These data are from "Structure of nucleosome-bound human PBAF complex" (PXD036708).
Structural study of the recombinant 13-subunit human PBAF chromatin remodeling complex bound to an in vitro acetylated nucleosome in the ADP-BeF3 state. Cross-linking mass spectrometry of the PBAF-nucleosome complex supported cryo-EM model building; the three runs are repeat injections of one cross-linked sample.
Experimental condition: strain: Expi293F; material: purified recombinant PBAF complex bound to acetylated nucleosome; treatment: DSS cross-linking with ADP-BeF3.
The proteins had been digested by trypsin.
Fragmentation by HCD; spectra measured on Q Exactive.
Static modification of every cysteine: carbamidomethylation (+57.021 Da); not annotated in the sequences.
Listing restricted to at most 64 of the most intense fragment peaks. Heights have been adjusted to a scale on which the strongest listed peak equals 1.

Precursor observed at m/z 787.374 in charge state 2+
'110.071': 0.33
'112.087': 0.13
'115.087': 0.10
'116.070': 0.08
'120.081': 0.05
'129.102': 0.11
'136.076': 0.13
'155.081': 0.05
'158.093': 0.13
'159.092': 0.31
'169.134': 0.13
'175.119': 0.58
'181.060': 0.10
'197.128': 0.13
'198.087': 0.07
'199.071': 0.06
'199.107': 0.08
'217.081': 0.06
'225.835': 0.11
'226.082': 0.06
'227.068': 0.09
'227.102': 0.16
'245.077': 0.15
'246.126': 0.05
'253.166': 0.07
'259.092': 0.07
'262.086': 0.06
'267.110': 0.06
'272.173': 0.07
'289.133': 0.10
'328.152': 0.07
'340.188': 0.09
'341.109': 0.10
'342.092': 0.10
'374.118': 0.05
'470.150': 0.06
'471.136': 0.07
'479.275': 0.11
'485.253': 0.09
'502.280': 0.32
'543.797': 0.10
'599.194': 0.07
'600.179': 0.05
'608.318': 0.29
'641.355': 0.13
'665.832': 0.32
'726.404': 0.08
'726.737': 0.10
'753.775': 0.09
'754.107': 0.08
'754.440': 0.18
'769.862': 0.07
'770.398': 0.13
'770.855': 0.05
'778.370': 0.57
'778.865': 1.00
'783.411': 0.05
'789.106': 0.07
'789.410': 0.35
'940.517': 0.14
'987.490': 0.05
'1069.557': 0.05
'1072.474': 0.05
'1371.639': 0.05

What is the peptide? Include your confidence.
QDDEEWLRPVMR, 0.99

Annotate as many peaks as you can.
112.087 = imm R-NH3; 158.093 = y1-NH3; 159.092 = imm W; 169.134 = internal-PV-CO; 175.119 = y1; 197.128 = internal-PV; 217.081 = internal-DE-CO; 226.082 = b2-H2O; 227.068 = b2-NH3; 245.077 = internal-DE; 259.092 = internal-EE; 289.133 = y2-NH3; 341.109 = b3-H2O; 342.092 = b3-NH3; 374.118 = internal-DEE; 470.150 = b4-H2O; 471.136 = b4-NH3; 479.275 = y7^2+; 485.253 = y4-NH3; 502.280 = y4; 543.797 = y8^2+; 599.194 = b5-H2O; 600.179 = b5-NH3; 608.318 = y9^2+; 641.355 = y5-NH3; 665.832 = y10^2+; 754.440 = y6-NH3; 778.370 = precursor-H2O^2+; 778.865 = precursor-NH3^2+; 940.517 = y7-NH3; 1069.557 = y8-NH3; 1072.474 = b8

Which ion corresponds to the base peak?
The peak at m/z 778.865 is assigned to precursor-NH3^2+, which represents the whole peptide after loss of ammonia.